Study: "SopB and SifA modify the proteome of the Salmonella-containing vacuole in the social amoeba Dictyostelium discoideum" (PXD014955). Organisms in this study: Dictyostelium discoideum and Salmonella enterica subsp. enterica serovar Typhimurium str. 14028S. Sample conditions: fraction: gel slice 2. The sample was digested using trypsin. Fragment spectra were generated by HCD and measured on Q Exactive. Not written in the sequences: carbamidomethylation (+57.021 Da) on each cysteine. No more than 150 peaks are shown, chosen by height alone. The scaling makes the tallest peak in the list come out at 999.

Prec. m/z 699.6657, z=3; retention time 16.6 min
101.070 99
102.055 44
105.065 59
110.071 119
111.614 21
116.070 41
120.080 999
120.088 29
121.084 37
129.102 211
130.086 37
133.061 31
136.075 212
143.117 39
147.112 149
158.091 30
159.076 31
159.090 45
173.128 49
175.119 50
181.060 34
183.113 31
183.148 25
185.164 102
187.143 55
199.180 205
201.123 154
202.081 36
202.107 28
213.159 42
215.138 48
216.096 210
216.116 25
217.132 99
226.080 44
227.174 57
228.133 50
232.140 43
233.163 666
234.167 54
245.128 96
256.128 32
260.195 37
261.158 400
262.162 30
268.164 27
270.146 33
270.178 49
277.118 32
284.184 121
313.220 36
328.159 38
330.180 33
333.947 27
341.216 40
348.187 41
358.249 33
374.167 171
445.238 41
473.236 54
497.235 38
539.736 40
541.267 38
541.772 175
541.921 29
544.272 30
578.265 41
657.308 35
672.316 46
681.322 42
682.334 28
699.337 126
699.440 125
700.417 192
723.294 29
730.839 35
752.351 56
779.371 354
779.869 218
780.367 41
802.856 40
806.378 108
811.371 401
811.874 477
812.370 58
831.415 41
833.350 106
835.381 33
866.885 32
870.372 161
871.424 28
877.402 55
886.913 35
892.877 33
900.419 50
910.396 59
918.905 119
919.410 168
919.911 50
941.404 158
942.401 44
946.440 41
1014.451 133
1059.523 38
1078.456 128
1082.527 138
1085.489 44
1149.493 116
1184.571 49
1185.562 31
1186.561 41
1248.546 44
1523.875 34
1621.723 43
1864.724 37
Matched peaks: 175.119 y1 +R; 232.140 y2 +G; 723.294 y6; 870.372 y7 +F; 941.404 y8 +A; 1078.456 y9 +H; 539.736 y9++; 1149.493 y10 +A; 1248.546 y11 +V; 1621.723 y14 +PFE; 811.371 y14++; 918.905 y16++ +SQ; 261.158 b2 +FL; 348.187 b3 +S; 158.091 y1-NH3; 877.402 y8-CH4SO; 1184.571 y11-CH4SO; 779.371 y14-CH4SO++; 802.856 y14-NH3++; 866.885 y15-NH3++; 886.913 y16-CH4SO++; 910.396 y16-NH3++; 330.180 b3-H2O; 831.415 b7-H2O; 233.163 a2; 374.167 internal PFE; 473.236 internal PFEV; 544.272 internal PFEVA; 101.070 imm(Q); 102.055 imm(E); 110.071 imm(H); 120.080 imm(F); 121.084 imm(F) isotope; 234.167 a2 isotope; 262.162 b2 isotope; 779.869 y14-CH4SO++ isotope; 780.367 y14-CH4SO++ 2nd isotope; 811.874 y14++ isotope; 812.370 y14++ 2nd isotope; 919.410 y16++ isotope; 919.911 y16++ 2nd isotope; 942.401 y8 isotope
Plausible peptides:
* FLSQPFEVAHAFTNM[Oxidation]EGR, 0.99
Modified residues: oxidation on M15
Elemental formula: C94H137N25O28S
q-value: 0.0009
Taxon: Dictyostelium discoideum
Observed mass: 2095.975 Da
Residues the ladder does not order: F1-L2, P5-E7, T13-E16